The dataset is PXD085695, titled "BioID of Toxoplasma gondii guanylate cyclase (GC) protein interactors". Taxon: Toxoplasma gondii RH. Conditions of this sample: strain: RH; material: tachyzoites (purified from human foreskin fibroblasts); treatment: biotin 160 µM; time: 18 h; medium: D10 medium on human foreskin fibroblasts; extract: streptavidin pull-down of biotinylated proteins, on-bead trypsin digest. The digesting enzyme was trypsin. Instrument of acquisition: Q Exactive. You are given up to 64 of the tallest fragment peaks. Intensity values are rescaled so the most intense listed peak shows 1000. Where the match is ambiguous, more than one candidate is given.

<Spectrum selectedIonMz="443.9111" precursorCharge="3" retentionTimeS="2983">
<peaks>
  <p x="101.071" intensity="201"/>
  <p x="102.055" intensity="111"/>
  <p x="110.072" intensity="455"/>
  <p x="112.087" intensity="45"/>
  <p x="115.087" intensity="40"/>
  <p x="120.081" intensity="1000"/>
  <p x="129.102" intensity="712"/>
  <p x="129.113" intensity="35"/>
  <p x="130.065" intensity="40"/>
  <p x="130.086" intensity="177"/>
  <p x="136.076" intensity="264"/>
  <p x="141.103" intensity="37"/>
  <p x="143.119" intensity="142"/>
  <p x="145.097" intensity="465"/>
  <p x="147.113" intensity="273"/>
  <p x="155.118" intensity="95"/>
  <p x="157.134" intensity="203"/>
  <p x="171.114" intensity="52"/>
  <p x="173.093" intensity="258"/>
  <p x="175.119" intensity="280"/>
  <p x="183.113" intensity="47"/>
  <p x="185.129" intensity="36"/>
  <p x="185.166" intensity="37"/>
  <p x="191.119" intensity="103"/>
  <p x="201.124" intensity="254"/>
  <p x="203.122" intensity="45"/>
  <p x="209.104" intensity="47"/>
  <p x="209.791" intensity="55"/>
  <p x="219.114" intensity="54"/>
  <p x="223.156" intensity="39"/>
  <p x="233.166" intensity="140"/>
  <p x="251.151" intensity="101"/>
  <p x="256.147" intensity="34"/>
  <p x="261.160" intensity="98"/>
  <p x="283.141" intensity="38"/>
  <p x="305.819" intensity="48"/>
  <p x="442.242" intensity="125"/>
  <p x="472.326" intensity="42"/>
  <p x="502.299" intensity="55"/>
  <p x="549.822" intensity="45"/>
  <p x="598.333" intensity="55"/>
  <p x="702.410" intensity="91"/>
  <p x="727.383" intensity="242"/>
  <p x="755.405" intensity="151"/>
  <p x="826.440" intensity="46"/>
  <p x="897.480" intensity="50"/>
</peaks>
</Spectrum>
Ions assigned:
y1	147.113
y4	442.242
y6	598.333
y7	727.383
y8	826.440
y9	897.480
b2	173.093
y1-18	129.102
y1-17	130.086
a2	145.097
int. AV-28	143.119
int. AL-28	157.134
int. AV	171.114
int. AL	185.129
int. FA-28	191.119
int. HA	209.104
int. FA	219.114
int. LF-28	233.166
int. LF	261.160
immonium E	102.055
immonium H	110.072
immonium F	120.081
Match: TALFAVEGVHASK 99%
Modified residues: none | Formula: C60H96N16O18 | Share of listed intensity explained: 70% | Order not fixed by the main ion series: T1-A2, L3-F4, G8-V9, H10-S12